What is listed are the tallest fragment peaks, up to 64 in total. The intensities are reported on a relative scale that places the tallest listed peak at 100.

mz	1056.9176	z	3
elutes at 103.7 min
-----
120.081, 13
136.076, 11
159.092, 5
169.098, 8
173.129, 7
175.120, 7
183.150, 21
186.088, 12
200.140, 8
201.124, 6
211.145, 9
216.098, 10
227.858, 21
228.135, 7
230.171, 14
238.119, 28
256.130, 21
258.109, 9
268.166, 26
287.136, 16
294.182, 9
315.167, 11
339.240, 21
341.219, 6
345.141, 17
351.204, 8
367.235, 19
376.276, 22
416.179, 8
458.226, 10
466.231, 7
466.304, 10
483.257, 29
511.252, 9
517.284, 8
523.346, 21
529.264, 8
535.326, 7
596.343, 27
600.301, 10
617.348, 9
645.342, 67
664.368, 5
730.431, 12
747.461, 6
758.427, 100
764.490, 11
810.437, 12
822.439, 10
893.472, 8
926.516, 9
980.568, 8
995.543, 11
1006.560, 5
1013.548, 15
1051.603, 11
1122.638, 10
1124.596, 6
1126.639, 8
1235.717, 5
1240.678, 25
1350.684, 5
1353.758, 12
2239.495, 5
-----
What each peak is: 376.276 y1+ +K(+229.16), 523.346 y2+ +F, 764.490 y4+ +QL, 980.568 y6+ +SE, 1051.603 y7+ +A, 1122.638 y8+ +A, 1235.717 y9+ +L, 416.179 b4+, 529.264 b5+ +I, 1124.596 b11+, 747.461 y4-NH3+, 511.252 b5-H2O+, 120.081 immonium F, 230.171 whole tag
Candidate peptides:
1. ETGQIPASINIPLGVVSQELAASEQLFK(+229.16), 90%
Mods: a TMT 6/10/11-plex tag on K28; Precursor error: +0.9 ppm; Share of listed intensity explained: 17%; Cleavages seen: 10 of 27; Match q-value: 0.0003; Source protein: Uncharacterized protein, isoform C (BcDNA:RE30346, Q9VCD9); Residues: 70-97; Protein's organism: Drosophila melanogaster; Observed mass: 3167.731 Da

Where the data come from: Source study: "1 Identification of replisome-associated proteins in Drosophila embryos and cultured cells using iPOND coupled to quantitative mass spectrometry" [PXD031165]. The sample is from Drosophila melanogaster. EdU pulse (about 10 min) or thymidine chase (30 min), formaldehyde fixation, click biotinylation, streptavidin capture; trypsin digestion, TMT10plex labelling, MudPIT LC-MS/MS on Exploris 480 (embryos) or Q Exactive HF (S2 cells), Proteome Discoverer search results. The peptides result from digestion with trypsin. Fragmentation method: HCD.